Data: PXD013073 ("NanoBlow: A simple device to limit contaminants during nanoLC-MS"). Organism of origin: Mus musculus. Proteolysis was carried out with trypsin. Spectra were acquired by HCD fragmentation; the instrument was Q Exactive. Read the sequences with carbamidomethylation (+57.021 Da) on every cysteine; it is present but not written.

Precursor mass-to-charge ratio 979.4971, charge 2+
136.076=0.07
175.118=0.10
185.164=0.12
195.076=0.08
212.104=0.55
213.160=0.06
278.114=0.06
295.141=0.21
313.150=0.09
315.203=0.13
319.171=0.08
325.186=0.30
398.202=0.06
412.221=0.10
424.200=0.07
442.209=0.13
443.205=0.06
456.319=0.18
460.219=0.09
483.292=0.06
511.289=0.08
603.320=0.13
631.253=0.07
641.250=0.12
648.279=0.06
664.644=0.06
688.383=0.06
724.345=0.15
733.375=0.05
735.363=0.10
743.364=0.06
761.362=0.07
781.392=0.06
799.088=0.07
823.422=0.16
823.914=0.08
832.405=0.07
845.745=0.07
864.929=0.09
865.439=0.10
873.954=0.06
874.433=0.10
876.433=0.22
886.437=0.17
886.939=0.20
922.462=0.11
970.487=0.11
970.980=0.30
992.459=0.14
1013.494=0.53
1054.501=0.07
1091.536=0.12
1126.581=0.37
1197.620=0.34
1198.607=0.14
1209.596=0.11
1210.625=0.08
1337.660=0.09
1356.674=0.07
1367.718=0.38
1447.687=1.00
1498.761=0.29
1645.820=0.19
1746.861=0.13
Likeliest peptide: NPTFMGLALHCIANVGSR - very strong, 99%
Calculated monoisotopic mass: 1956.9662 Da | Source protein: AP-2 complex subunit alpha-2 (Ap2a2, P17427) | Protein positions: 124-141 | Protein's organism: Mus musculus | Order taken from the database: C11-I12, A13-V15, G16-S17
Fragment matches:
136.076=0.07 "n/a"
175.118=0.10 "y1"
185.164=0.12 "n/a"
195.076=0.08 "b2-NH3"
212.104=0.55 "b2"
213.160=0.06 "n/a"
278.114=0.06 "n/a"
295.141=0.21 "b3-H2O"
313.150=0.09 "b3"
315.203=0.13 "n/a"
319.171=0.08 "y3"
325.186=0.30 "n/a"
398.202=0.06 "n/a"
412.221=0.10 "n/a"
424.200=0.07 "n/a"
442.209=0.13 "b4-H2O"
443.205=0.06 "n/a"
456.319=0.18 "n/a"
460.219=0.09 "b4"
483.292=0.06 "n/a"
511.289=0.08 "n/a"
603.320=0.13 "y6"
631.253=0.07 "b6-NH3"
641.250=0.12 "n/a"
648.279=0.06 "b6"
664.644=0.06 "n/a"
688.383=0.06 "n/a"
724.345=0.15 "n/a"
733.375=0.05 "n/a"
735.363=0.10 "n/a"
743.364=0.06 "b7-H2O"
761.362=0.07 "b7"
781.392=0.06 "n/a"
799.088=0.07 "n/a"
823.422=0.16 "y15++"
823.914=0.08 "n/a"
832.405=0.07 "b8"
845.745=0.07 "n/a"
864.929=0.09 "y16-H2O++"
865.439=0.10 "y16-NH3++"
873.954=0.06 "y16++"
874.433=0.10 "n/a"
876.433=0.22 "y8"
886.437=0.17 "n/a"
886.939=0.20 "n/a"
922.462=0.11 "y17++"
970.487=0.11 "precursor-H2O++"
970.980=0.30 "precursor-NH3++"
992.459=0.14 "n/a"
1013.494=0.53 "y9"
1054.501=0.07 "n/a"
1091.536=0.12 "n/a"
1126.581=0.37 "y10"
1197.620=0.34 "y11"
1198.607=0.14 "n/a"
1209.596=0.11 "n/a"
1210.625=0.08 "n/a"
1337.660=0.09 "b12-H2O"
1356.674=0.07 "n/a"
1367.718=0.38 "y13"
1447.687=1.00 "n/a"
1498.761=0.29 "y14"
1645.820=0.19 "y15"
1746.861=0.13 "y16"